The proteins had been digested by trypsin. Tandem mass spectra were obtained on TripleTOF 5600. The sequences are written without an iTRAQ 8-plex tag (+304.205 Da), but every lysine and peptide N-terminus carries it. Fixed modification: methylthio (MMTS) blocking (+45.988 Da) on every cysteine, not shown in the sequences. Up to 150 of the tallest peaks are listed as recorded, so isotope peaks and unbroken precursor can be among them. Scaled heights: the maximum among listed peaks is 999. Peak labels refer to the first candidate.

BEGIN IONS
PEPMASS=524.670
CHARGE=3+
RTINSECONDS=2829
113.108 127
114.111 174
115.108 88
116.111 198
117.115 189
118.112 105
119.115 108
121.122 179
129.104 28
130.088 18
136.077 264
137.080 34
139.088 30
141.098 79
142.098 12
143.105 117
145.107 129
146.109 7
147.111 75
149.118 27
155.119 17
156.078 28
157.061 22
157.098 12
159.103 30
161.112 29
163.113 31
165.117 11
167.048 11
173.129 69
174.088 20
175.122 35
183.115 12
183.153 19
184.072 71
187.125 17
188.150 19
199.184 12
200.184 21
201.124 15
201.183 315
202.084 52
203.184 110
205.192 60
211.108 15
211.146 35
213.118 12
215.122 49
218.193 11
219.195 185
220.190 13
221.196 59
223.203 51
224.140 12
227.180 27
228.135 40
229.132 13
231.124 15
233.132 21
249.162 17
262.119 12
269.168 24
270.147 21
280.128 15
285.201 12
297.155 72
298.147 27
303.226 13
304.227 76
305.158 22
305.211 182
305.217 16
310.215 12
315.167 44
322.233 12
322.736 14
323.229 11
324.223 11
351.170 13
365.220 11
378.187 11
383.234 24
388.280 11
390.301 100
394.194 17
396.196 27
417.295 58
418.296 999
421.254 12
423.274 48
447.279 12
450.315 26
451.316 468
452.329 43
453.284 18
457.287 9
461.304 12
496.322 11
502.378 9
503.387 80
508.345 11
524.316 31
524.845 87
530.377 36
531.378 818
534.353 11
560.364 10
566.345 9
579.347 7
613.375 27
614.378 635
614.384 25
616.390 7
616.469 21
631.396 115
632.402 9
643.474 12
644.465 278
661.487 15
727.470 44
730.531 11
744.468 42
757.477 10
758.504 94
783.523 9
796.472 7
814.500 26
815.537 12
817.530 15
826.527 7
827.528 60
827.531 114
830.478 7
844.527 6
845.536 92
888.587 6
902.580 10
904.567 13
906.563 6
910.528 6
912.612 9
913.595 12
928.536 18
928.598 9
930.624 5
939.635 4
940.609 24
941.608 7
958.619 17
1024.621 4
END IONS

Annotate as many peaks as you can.
y1 = 451.32 | y2 = 614.38 | y4 = 814.50 | y5 = 928.54 | b1 = 418.30 | b2 = 531.38 | b3 = 644.47 | b4 = 758.50 | b5 = 845.54 | b6 = 958.62 | y5-H2O = 910.53 | b5-H2O = 827.53 | b6-H2O = 940.61 | a1 = 390.30 | a2 = 503.39 | a3 = 616.47 | a6 = 930.62 | internal SL-CO = 173.13 | internal SL = 201.12 | internal IN = 228.14 | internal INS-H2O = 297.16 | internal INS = 315.17 | immonium Y = 136.08 | tag ion = 305.21 | tag reporter = 113.11 | tag reporter = 114.11 | tag reporter = 115.11 | tag reporter = 116.11 | tag reporter = 117.12 | tag reporter = 118.11 | tag reporter = 119.12 | tag reporter = 121.12 | immonium Y M+1 = 137.08 | b6-H2O M+1 = 941.61

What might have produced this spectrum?
LIINSLYK [near certain, 99%]